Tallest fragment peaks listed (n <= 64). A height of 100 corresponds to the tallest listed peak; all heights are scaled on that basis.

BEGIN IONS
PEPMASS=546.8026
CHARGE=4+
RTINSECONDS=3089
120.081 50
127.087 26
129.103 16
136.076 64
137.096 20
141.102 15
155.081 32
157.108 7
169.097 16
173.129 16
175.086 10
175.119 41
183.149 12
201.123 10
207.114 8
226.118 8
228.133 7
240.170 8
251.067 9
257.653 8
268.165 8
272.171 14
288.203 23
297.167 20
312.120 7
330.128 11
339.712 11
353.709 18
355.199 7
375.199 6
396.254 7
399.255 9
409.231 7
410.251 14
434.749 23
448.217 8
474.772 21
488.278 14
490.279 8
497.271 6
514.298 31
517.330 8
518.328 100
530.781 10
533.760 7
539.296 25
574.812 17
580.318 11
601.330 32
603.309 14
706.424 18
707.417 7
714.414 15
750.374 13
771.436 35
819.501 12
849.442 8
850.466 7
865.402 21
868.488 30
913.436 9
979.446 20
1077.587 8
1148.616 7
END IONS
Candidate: RHQK[Carbamyl]IIEEAPAPGLSPELR, probability 0.90
Mods: carbamylation on K4
Bond coverage: 13 of 18
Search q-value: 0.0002
Organism: Salpingoeca rosetta
Annotation: 175.119: y1 +R | 288.203: y2 +L | 514.298: y4 +PE | 257.653: y4²⁺ | 601.330: y5 +S | 714.414: y6 +L | 771.436: y7 +G | 868.488: y8 +P | 434.749: y8²⁺ | 297.167: b4²⁺ | 353.709: b5²⁺ +I | 819.501: b6 +I | 410.251: b6²⁺ | 474.772: b7²⁺ +E | 1077.587: b8 +E | 539.296: b8²⁺ | 1148.616: b9 +A | 574.812: b9²⁺ | 157.108: y1-H2O | 497.271: y4-NH3 | 530.781: b8-NH3²⁺ | 226.118: internal-APG | 268.165: internal-PGL | 312.120: internal-EEA-H2O | 330.128: internal-EEA | 355.199: internal-PGLS

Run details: Photoaffinity probe (7.5 µM) labelling with UV crosslinking, then click chemistry to biotin-TAMRA. Streptavidin enrichment with on-bead trypsin/Lys-C digestion, or in-gel digestion. Nano-LC on a 50 cm C18 column, DDA on Q Exactive Plus/HF. Proteolytic enzyme: trypsin.